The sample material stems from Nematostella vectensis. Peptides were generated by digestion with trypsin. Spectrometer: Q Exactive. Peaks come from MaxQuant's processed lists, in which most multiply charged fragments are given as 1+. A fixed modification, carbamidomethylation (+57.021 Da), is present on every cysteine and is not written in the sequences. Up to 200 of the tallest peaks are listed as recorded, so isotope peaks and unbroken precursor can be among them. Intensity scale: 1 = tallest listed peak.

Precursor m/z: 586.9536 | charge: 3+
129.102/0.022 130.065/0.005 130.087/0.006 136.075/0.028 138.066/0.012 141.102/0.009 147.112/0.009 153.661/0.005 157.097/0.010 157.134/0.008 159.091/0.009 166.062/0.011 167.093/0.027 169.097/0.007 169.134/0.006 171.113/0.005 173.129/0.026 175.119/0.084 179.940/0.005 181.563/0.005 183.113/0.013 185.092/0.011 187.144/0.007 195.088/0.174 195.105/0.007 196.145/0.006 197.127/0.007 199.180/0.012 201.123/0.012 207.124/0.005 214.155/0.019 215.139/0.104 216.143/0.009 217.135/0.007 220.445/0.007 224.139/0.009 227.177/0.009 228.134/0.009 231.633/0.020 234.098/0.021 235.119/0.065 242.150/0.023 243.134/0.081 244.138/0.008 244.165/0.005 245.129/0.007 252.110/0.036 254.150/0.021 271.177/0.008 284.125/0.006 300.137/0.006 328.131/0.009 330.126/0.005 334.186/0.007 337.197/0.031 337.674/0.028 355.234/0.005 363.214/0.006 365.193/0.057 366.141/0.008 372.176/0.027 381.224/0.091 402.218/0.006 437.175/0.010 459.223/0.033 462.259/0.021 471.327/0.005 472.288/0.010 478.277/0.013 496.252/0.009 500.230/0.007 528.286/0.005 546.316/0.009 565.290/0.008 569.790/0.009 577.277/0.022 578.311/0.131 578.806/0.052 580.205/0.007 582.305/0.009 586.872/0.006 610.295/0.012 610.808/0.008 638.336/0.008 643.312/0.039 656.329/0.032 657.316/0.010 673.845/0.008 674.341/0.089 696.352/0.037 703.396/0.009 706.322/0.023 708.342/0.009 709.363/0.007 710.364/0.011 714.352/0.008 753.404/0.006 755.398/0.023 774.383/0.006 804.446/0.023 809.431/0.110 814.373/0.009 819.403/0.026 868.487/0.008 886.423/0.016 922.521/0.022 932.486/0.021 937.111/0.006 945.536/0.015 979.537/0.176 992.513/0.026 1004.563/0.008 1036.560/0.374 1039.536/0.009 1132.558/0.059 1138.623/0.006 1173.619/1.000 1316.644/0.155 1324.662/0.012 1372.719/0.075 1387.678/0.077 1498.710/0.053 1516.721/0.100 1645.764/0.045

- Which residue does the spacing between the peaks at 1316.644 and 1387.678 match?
  Spacing 71.034 -> alanine (A), residue mass 71.037.

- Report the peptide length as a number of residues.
  15 residues.

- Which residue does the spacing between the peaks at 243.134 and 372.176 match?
  The separation is 129.042, consistent with glutamate (E) at residue mass 129.043.

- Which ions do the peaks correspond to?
  175.12 → y1
215.14 → a2
216.14 → a2 iso1
231.63 → y3(2+)
243.13 → b2
244.14 → b2 iso1
337.67 → y5(2+)
372.18 → b3
459.22 → internal PFVD
462.26 → y3
500.23 → internal PDMR
528.29 → internal PSPFV
610.30 → y10(2+)
643.31 → internal PSPFVD
656.33 → y5-H2O
657.32 → y5-NH3
674.34 → y5
814.37 → y14-H2O(2+)
1132.56 → y9
1316.64 → y11
1387.68 → y12
1498.71 → y13-H2O
1516.72 → y13
1645.76 → y14

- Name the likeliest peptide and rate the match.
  {"IEEAPSPFVDPDMRR": "confident"}

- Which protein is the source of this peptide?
  Propionyl-CoA carboxylase alpha chain, mitochondrial (NEMVEDRAFT_v1g171935, A7SLP5), residues 275 to 289.

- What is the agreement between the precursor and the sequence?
  Calc. m/z 586.9542, error -1.0 ppm.